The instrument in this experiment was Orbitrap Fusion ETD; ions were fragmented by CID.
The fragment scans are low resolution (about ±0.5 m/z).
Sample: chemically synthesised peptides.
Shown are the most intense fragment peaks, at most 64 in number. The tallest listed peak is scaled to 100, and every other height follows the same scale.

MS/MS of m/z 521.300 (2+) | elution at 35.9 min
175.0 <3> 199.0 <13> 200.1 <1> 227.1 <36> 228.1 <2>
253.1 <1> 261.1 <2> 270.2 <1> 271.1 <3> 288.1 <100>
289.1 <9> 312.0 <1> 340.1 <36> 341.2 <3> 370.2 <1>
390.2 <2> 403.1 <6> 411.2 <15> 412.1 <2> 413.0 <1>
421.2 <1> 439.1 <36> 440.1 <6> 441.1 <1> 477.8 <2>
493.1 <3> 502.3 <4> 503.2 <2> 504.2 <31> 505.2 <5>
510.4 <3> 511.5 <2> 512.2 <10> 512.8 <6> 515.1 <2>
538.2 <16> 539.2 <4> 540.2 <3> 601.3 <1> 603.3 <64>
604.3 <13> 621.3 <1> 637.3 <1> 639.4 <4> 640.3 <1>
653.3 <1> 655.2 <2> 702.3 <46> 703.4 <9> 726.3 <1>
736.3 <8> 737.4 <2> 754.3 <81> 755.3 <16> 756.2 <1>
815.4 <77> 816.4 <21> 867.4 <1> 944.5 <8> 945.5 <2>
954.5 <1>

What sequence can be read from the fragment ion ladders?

Precursor record: m/z 521.300 | charge 2+ | neutral mass 1040.585 Da.

y ladder as read from the C-terminus, with water plus a proton (19.018) as the base:
y1 175.0: +156.0 = R
y2 288.1: +113.1 = L/I
y3 403.1: +115.0 = D
y4 504.2: +101.1 = T
y5 603.3: +99.1 = V
y6 702.3: +99.0 = V
y7 815.4: +113.1 = L/I
y8 944.5: +129.1 = E
Taking the last y ion from MH+ leaves 97.1 = P

From a start of one proton (1.007), the b ions read from the N-terminal end:
b2 227.1: +226.1 = a gap, perhaps E + P, or L/I + L/I
b3 340.1: +113.0 = L/I
b4 439.1: +99.0 = V
b5 538.2: +99.1 = V
b6 639.4: +101.2 = T
b7 754.3: +114.9 = D
b8 867.4: +113.1 = L/I
(MH+ - H2O) less the final b ion: 156.2 = R

Spectrum assigned to PELVVTDLR (calc. 1040.587 Da). The ladders do not distinguish L from I.

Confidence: 0.99
Labelled peaks: y2 at 288.1, b7 at 754.3, y7 at 815.4, y5 at 603.3, y6 at 702.3, b2 at 227.1, b4 at 439.1, b3 at 340.1, y4 at 504.2, y7 M+1 at 816.4, b7 M+1 at 755.3, b5 at 538.2, a4 at 411.2, y5 M+1 at 604.3, a2 at 199.0, p-18^2 at 512.2, y6 M+1 at 703.4, y8 at 944.5, b7-18 at 736.3, y3 at 403.1, b4 M+1 at 440.1, y4 M+1 at 505.2, b6 at 639.4, b5 M+1 at 539.2, y2-17 at 271.1, y1 at 175.0, y8 M+1 at 945.5, b7-18 M+1 at 737.4, b6 M+1 at 640.3, b8 at 867.4